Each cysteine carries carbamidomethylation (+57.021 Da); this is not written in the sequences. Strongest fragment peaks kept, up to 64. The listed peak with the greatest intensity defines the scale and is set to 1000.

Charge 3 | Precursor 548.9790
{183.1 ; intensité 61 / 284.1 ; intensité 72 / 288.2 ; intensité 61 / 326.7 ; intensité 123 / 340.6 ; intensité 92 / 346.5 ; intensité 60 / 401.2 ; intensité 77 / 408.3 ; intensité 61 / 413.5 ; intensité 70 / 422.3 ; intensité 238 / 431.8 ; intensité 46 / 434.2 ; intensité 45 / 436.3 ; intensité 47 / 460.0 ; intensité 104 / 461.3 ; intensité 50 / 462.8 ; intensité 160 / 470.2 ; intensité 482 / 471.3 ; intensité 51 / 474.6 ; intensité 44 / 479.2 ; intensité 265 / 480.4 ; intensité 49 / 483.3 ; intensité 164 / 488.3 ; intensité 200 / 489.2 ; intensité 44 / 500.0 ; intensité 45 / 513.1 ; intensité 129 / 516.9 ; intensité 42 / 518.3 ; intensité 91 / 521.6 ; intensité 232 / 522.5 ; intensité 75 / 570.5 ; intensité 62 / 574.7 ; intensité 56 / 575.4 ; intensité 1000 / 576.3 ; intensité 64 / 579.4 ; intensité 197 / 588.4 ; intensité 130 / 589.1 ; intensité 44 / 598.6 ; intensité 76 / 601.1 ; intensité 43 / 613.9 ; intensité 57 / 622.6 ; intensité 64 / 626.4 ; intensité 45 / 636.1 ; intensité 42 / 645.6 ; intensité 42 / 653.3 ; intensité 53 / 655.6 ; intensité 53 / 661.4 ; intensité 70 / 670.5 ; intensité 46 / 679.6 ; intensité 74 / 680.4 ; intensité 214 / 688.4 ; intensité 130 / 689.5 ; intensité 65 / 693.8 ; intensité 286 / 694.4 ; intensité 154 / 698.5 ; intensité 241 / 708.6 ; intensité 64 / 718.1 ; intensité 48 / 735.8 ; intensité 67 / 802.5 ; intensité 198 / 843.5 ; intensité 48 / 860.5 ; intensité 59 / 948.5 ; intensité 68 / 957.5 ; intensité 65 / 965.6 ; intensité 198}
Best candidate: RQGQPIYNISSLLR, probability 0.99
Modifications: none | Formula: C72H121N23O21 | Calculated mass: 1643.9107 Da | Error: +2.7 ppm | Matched intensity: 55% | Backbone bonds with an ion: 9 of 13 | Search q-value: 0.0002 | Precursor neutral mass: 1643.915 Da
Fragment matches: y_5 = 575.4 | b_4 = 470.2 | b_8²⁺ = 479.2 | b_7²⁺ = 422.3 | b_6 = 680.4 | y_4 = 488.3 | y_8 = 965.6 | y_7 = 802.5 | b_10²⁺ or y_10-H2O²⁺ = 579.4 | y_8²⁺ = 483.3 | y_10²⁺ = 588.4 | y_6 = 688.4 | b_6²⁺ = 340.6 | y_3 = 401.2 | b_5²⁺ = 284.1 | y_8-NH3 = 948.5 | y_6 iso1 = 689.5 | b_8 = 957.5 | y_5 iso1 = 576.3 | y_2 = 288.2 | b_7 = 843.5 | y_4 iso1 = 489.2

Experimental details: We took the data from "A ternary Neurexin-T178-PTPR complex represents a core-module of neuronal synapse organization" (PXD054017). The study covers Mus musculus and Rattus norvegicus. Sample conditions: material: brain membrane fraction; treatment: affinity purification with anti-NRX1-3; method: Orbitrap Elite, CID top10. The protein sample was treated with trypsin for digestion. MS/MS fragmentation: CID. Expect fragment mass errors of up to 0.5 m/z.